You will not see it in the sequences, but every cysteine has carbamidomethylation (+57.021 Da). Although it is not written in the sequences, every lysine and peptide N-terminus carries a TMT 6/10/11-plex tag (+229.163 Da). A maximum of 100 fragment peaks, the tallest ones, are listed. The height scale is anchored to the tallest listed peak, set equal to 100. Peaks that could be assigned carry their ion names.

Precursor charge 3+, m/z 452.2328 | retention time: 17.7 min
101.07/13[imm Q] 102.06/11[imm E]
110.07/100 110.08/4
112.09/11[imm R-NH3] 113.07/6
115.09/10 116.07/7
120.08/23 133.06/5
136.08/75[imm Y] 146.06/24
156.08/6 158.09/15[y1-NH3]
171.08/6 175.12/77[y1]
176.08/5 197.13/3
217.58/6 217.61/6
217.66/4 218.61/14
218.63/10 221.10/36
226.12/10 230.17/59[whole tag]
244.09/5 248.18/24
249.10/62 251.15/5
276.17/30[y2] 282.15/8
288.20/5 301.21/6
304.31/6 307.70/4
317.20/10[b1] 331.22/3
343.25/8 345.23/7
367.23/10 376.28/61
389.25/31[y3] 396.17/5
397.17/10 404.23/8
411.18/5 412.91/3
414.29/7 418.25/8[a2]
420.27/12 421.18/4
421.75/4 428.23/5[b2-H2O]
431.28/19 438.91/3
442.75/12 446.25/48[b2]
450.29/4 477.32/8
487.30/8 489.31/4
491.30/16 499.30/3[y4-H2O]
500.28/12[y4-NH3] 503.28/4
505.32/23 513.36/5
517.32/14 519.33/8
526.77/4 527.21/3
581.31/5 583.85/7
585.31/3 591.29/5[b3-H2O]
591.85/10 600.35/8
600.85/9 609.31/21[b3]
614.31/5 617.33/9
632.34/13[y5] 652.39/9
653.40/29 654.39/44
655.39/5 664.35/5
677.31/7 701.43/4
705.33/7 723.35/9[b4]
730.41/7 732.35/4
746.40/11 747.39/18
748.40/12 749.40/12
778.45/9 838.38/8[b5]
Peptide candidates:
#1 SEYNDQLTR, probability 99%
PTMs: only the fixed ones
Mass error: +2.8 ppm
Explained intensity: 33%
Source protein: Carnitine O-palmitoyltransferase 2, mitochondrial (Cpt2, P18886)
Neutral mass: 1353.677 Da
Residues whose order the peaks leave open: none

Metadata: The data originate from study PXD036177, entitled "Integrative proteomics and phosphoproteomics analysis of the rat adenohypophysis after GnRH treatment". Derived from Rattus norvegicus. Sample conditions: material: adenohypophysis; multiplexed conditions: negative control and GnRH (gonadorelin) treated. The peptides come from proteins digested with trypsin. Mass spectrometer: Q Exactive HF. Fragmentation method: HCD.